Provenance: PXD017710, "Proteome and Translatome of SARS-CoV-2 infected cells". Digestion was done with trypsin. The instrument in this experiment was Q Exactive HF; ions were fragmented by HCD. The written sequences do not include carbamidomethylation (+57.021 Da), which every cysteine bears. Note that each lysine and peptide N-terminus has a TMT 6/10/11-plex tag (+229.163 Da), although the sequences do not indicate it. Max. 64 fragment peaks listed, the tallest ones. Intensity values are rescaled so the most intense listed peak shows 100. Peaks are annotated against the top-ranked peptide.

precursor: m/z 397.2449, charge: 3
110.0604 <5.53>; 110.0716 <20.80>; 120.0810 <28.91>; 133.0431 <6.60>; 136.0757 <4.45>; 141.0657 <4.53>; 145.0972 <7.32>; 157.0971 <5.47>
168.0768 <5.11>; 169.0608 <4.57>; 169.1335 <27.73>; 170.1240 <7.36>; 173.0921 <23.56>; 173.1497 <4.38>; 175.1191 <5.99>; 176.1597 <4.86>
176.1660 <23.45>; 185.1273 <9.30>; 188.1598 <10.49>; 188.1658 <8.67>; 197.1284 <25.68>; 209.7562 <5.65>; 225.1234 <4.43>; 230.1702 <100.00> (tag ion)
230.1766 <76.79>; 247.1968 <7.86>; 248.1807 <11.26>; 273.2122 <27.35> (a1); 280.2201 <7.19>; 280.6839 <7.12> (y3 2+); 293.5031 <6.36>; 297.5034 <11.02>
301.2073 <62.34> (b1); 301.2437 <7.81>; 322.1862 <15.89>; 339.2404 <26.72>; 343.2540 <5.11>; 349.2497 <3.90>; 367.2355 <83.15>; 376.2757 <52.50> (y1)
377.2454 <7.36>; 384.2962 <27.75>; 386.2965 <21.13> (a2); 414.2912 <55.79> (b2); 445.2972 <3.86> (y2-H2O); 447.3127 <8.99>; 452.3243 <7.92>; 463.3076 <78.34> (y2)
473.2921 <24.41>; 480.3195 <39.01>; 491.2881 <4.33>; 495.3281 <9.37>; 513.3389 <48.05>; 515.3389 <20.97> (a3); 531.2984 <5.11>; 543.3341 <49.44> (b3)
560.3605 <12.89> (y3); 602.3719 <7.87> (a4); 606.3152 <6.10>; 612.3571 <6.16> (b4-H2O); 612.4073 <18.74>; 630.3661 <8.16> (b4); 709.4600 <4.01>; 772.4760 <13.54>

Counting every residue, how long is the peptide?
Length: 7 residues.

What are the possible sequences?
AIESPSK
Match confidence: 99%
Other candidates: nothing close